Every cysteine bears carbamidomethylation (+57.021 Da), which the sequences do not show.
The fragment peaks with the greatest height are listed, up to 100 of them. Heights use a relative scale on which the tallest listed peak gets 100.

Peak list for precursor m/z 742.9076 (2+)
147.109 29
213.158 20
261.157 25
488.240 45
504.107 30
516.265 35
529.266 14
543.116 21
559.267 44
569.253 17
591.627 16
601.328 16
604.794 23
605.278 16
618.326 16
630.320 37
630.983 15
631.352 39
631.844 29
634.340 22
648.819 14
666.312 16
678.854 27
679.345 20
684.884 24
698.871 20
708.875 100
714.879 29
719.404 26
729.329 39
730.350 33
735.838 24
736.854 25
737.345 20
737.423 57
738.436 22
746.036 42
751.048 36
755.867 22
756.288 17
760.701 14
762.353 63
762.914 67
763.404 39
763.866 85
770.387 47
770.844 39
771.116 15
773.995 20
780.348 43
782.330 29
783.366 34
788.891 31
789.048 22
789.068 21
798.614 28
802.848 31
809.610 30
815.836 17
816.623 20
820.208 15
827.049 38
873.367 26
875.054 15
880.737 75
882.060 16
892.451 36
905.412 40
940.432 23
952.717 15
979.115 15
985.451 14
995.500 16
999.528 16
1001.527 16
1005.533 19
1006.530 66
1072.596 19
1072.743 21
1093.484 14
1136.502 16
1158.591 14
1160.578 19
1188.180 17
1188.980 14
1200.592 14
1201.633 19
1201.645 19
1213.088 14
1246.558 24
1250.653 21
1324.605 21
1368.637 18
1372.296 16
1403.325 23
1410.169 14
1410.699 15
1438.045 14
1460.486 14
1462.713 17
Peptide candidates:
#1 IGIESTVILPEGEK - 90%
Modified residues: none
Intensity explained: 4%
Protein match: Threonylcarbamoyl-AMP synthase (CSP5_0501, A0A1N5T8X6)
Location: 178-191
Order not shown by the fragments: I1-I3, S5-T6, V7-L9, P10-K14
Annotated peaks:
559.267 y5
1072.596 y10
1201.633 y11
601.328 b6

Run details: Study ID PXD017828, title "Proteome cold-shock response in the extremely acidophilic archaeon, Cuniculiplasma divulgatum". Source organism: Cuniculiplasma divulgatum. Sample details: strain: S5 (JCM 30642T); material: cells; medium: modified DSMZ medium 88. Cleavage enzyme: trypsin.